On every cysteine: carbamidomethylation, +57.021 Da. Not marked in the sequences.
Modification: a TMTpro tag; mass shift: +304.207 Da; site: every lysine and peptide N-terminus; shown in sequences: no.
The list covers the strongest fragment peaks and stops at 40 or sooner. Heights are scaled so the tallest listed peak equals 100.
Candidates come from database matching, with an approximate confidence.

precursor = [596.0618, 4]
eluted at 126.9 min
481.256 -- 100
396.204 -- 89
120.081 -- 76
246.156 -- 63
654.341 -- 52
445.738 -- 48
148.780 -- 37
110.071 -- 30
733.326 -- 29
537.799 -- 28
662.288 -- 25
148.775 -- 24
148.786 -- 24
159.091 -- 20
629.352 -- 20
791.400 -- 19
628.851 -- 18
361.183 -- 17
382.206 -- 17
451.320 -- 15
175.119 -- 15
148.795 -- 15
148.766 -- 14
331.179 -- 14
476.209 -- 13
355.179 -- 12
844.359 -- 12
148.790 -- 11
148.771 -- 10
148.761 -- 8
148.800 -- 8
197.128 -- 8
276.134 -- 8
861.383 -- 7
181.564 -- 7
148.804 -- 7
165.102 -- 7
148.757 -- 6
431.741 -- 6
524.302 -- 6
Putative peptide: FSDHVALLSVFQAWDDAR (99%)
Modified residues: only the fixed ones | Elemental formula: C103[13C]7H162N26[15N]2O31 | Precursor mass error: +1.9 ppm | Share of listed intensity explained: 73% | Bonds covered: 12 of 17
Ions assigned: imm(H) at 110.071, imm(F) at 120.081, imm(W) at 159.091, y1 at 175.119, y2 at 246.156, internal FQ at 276.134, y3 at 361.183, b4++ at 396.204, b5++ at 445.738, y4 at 476.209, b6++ at 481.256, b7++ at 537.799, b9-H2O++ at 628.851, b9-H2O++ isotope at 629.352, b3 at 654.341, y5 at 662.288, y6 at 733.326, b4 at 791.400, y7-NH3 at 844.359, y7 at 861.383

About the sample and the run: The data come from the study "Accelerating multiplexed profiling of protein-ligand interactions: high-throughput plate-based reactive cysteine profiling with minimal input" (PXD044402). Sampled organism(s): Homo sapiens. Recorded for this sample: strain: HEK293T; material: cell lysate; extract: DBIA-labelled cysteine peptides, streptavidin enrichment. Digested with trypsin. Instrument used: Orbitrap Eclipse. Fragmentation used: HCD.